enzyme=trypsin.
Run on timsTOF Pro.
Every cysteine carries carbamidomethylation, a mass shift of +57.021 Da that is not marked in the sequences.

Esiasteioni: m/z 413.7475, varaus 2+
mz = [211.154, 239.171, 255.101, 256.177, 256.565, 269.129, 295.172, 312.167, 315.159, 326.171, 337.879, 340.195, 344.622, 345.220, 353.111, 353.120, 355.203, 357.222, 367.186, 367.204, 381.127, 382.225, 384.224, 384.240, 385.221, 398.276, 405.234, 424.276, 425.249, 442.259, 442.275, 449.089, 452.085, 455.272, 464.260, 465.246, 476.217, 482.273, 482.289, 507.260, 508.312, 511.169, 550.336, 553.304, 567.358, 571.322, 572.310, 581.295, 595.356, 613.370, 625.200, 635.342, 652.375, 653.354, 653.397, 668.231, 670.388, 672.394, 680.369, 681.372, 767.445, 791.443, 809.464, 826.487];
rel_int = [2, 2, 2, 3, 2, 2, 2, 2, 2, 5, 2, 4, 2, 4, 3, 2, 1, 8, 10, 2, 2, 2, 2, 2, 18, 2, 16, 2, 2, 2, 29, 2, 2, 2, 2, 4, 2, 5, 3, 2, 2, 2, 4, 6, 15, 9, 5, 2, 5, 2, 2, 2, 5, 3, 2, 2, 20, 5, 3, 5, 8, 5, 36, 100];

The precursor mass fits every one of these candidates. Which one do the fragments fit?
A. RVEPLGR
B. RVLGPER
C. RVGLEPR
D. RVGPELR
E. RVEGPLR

Answer: A
For the b and y ions, the match counts are 9 for A, 4 for B, 4 for C, 4 for D and 6 for E.

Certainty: firm, 99%
Fragment ions:
256.177  b2
326.171  internal VEP
345.220  y3
357.222  a3
367.204  b3-H2O
385.221  b3
405.234  p-NH3++
425.249  y4-NH3
442.275  y4
464.260  b4-H2O
465.246  b4-NH3
482.273  b4
553.304  y5-H2O
567.358  a5
571.322  y5
595.356  b5
635.342  b6-NH3
652.375  b6
653.354  y6-NH3
670.388  y6
826.487  p